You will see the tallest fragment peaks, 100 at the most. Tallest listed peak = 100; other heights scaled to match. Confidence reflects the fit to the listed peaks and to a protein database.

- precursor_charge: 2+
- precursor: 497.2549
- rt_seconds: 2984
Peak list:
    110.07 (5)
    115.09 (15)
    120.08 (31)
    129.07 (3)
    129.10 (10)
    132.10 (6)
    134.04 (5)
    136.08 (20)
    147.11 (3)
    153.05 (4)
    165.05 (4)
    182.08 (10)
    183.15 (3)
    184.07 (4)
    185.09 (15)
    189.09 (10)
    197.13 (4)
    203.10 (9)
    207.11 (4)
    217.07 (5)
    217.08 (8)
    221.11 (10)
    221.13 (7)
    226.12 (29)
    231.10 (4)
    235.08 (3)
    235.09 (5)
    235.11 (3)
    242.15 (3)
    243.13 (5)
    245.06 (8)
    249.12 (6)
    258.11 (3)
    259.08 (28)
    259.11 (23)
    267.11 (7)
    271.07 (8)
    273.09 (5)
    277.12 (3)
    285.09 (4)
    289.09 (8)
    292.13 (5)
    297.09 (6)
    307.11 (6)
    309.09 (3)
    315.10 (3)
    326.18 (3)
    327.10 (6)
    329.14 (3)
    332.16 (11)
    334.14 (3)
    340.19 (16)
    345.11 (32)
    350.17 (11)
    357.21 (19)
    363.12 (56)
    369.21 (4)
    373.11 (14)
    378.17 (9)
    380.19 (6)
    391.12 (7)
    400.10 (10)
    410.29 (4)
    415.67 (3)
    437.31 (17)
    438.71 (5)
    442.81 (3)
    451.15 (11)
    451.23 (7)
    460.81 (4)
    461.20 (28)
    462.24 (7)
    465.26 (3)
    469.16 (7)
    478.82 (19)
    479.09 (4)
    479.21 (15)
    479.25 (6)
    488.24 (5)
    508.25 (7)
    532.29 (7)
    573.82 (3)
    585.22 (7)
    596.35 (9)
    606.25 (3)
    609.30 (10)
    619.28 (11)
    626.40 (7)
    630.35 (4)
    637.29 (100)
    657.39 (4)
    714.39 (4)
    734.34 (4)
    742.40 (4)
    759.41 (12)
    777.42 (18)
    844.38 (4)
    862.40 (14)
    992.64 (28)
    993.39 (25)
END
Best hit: HELAGEPQL
Confidence: near certain, 99%
Modified residues: none
Molecular formula: C43H68N12O15
Calculated mass: 992.4927 Da
Explained intensity: 25%
Bonds covered: 7 of 8
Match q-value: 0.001
Protein: Chloride intracellular channel protein 3 (CLIC3, O95833)
Location: 148-156
Protein's organism: Homo sapiens
Observed mass: 992.495 Da
Order not fixed by the main ion series: H1-E2
Assignments:
- H immonium, 110.07
- y(1), 132.10
- b(4)++, 226.12
- y(2)-H2O, 242.15
- y(2)-NH3, 243.13
- internal AGE, 258.11
- b(2), 267.11
- y(3)-NH3, 340.19
- y(3), 357.21
- b(3), 380.19
- b(4), 451.23
- precursor-H2O++, 488.24
- b(5), 508.25
- a(6), 609.30
- b(6)-H2O, 619.28
- b(6), 637.29
- b(7), 734.34
- b(8), 862.40

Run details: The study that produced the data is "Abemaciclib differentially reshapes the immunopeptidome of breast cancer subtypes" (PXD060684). Organism of origin: Homo sapiens. The sample: strain: CAMA-1; material: cell line; health: breast adenocarcinoma (HR+); treatment: abemaciclib. Take into account that no protease digestion was applied to these peptides. Note that the instrument was LTQ FT.